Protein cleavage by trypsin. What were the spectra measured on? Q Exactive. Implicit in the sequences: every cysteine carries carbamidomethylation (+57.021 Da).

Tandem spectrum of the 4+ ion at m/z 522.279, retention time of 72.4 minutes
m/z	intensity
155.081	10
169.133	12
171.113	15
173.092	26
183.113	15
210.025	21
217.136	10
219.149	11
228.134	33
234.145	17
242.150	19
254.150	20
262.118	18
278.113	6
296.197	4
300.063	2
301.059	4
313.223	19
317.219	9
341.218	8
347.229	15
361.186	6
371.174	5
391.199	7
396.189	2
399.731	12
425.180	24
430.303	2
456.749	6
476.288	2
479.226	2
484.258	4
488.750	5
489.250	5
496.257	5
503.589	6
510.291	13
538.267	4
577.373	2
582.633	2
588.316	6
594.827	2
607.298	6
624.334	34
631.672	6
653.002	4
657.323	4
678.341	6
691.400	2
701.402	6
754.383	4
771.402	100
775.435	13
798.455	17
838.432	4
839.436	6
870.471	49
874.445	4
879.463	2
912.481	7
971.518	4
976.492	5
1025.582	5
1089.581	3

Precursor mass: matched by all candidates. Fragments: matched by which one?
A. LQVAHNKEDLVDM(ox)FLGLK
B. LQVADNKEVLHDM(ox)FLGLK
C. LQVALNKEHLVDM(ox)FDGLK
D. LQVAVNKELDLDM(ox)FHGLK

LQVADNKEVLHDM(ox)FLGLK, candidate B.

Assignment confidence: 0.99
Annotated peaks: 317.219 y3, 430.303 y4, 577.373 y5, 839.436 y7, 976.492 y8, 488.750 y8(2+), 1089.581 y9, 594.827 y10(2+), 582.633 y15(3+), 242.150 b2, 341.218 b3, 624.334 b11(2+), 775.435 y7-CH4SO, 456.749 y8-CH4SO(2+), 1025.582 y9-CH4SO, 771.402 y13-H2O(2+), 313.223 a3, 489.250 y8(2+) 13C